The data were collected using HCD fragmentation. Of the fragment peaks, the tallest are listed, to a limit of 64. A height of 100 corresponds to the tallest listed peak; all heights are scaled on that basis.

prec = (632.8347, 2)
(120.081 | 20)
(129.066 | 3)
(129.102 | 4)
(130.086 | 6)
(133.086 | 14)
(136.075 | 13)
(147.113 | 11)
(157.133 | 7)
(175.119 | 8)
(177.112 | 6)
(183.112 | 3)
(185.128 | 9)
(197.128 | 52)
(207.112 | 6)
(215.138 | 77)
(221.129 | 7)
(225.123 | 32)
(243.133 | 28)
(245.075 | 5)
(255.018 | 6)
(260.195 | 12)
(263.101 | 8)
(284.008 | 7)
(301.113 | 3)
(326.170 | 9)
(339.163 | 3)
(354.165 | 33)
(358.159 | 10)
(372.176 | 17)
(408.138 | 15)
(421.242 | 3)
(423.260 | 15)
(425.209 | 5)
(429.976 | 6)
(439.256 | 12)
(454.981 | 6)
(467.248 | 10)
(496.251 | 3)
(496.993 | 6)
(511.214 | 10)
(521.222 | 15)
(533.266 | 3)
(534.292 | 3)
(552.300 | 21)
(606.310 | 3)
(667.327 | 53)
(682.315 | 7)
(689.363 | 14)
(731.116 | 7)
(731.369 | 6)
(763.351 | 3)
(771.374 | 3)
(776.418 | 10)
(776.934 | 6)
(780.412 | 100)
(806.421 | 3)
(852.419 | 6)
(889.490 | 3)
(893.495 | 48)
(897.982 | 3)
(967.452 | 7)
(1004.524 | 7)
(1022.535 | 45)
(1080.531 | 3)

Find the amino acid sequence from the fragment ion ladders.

The precursor ion (m/z 632.8347, charge 2+) has a neutral mass of 1263.655 Da.

y ladder as read from the C-terminus, with water plus a proton (19.018) as the base:
y1 147.113: +128.095 = K
y2 260.195: +113.082 = L/I
y3 423.260: +163.065 = Y
y4 552.300: +129.040 = E
y5 667.327: +115.027 = D
y6 780.412: +113.085 = L/I
y7 893.495: +113.083 = L/I
y8 1022.535: +129.040 = E
The gap from the last y ion to the whole peptide (MH+) is 242.13, which corresponds to possibly E + L/I, or K + N (order not shown)

b ladder (N-terminus first), start = proton (1.007):
b2 243.133: +242.126 = possibly E + L/I, or K + N (order not shown)
b3 372.176: +129.043 = E

These singly charged ions give only part of the sequence: (242.126 Da)ELLDEYLK. L stands for leucine or isoleucine, which have the same mass.

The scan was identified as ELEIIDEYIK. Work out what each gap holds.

EL accounts for the 242.126 gap (calc. 242.127).
Whole peptide: calculated 1263.660 Da, measured 1263.655.

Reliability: 0.99
Marked peaks: y1 at 147.113; y2 at 260.195; y3 at 423.260; y4 at 552.300; y5 at 667.327; y6 at 780.412; y7 at 893.495; y8 at 1022.535; b2 at 243.133; b3 at 372.176; y1-H2O at 129.102; y1-NH3 at 130.086; y4-H2O at 534.292; y8-H2O at 1004.524; b2-H2O at 225.123; b3-H2O at 354.165; b4-H2O at 467.248; a2 at 215.138; int DE at 245.075; int IDE at 358.159; int DEY at 408.138; int IDEY at 521.222; imm(Y) at 136.075